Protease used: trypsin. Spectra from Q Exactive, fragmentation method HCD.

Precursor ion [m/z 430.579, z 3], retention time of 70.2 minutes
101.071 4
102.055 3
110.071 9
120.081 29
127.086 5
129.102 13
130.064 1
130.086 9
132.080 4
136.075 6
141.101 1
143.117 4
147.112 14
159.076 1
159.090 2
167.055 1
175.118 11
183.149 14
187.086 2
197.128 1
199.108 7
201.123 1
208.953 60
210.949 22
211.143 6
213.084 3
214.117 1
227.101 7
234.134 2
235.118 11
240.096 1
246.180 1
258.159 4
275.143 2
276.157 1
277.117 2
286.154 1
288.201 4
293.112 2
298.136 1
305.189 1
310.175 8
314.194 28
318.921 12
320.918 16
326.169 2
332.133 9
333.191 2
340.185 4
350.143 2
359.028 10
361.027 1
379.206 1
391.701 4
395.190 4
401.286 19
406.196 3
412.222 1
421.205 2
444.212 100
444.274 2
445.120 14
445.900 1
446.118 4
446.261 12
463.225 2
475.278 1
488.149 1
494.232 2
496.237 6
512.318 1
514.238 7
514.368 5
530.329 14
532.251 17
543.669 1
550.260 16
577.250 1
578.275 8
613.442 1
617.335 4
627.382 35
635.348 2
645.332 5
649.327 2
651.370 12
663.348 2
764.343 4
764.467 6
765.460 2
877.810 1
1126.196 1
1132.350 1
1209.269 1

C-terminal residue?
It is arginine (R).

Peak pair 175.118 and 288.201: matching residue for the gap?
For a gap of 113.083, the match is leucine or isoleucine (L/I), with residue mass 113.084.

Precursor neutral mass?
1288.715 Da; that is (m/z − 1.00728) times 3.

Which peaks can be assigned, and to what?
175.118 → y1
288.201 → y2
401.286 → y3
530.329 → y4
627.382 → y5
314.194 → y5++
235.118 → b2
350.143 → b3
463.225 → b4
550.260 → b5
663.348 → b6
512.318 → y4-H2O
305.189 → y5-H2O++
332.133 → b3-H2O
532.251 → b5-H2O
645.332 → b6-H2O
635.348 → a6
326.169 → PDL internal
340.185 → IPE internal
102.055 → E immonium
110.071 → H immonium

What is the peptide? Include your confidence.
HPDLSIPELLR 99%

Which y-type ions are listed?
y1, y2, y3, y4 and y5.

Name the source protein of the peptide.
Afamin (AFM, P43652), residues 362 to 372.

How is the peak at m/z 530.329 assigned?
m/z 530.329 is due to y4, that is, the last 4 residues (ELLR), charge 1+.